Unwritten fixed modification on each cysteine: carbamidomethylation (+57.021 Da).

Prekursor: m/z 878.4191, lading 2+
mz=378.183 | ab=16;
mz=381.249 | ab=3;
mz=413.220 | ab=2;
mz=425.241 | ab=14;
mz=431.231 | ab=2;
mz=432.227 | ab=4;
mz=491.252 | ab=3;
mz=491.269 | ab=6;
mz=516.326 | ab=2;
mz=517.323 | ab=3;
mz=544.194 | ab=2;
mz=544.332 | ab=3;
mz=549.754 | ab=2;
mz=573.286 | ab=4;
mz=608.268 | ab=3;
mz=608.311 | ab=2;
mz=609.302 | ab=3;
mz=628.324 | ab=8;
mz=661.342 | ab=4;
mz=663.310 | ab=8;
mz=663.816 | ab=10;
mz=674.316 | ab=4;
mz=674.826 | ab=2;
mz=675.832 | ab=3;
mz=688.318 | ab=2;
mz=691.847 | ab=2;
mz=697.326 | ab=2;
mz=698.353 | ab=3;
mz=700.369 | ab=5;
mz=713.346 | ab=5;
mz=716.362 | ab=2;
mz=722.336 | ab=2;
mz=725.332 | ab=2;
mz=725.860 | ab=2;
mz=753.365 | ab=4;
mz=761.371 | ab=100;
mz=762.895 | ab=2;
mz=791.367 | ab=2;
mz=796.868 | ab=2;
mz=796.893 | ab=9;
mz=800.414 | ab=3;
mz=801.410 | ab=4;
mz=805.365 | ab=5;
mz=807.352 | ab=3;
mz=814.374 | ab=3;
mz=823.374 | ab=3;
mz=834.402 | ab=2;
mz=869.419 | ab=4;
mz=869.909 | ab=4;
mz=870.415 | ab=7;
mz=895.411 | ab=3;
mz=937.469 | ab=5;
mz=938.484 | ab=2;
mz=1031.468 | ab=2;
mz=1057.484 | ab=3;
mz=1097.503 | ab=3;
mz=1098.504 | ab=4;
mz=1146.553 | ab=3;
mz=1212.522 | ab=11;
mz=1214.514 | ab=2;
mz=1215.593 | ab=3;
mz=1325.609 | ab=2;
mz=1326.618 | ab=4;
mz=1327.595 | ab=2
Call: YAPVLDCHTAHIACK - firm, 99%
Modifications: only the fixed ones
Formula: C76H118N22O22S2
Monoisotopic mass: 1754.8232 Da
Mass error: +0.2 ppm
Backbone bonds with an ion: 12 of 14
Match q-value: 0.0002
Observed mass: 1754.824 Da
Assigned peaks: 378.18 y3, 381.25 int APVL, 413.22 b4-H2O, 425.24 int PVLD, 431.23 b4, 491.27 y4, 628.32 y5, 663.31 y11²⁺, 663.82 y11²⁺ isotope, 722.34 int PVLDCH, 761.37 y13²⁺, 796.89 y14²⁺, 800.41 y7, 805.37 b14²⁺, 869.42 prec-H2O²⁺, 869.91 prec-NH3²⁺, 870.42 prec-NH3²⁺ isotope, 937.47 y8, 1057.48 b9, 1097.50 y9, 1098.50 y9 isotope, 1212.52 y10, 1325.61 y11

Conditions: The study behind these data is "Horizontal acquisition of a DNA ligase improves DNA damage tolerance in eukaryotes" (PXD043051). The sample under study is from Adineta vaga. Sample conditions: material: whole animal soluble protein extract. Proteolytic enzyme: trypsin. Spectra were acquired on timsTOF Pro.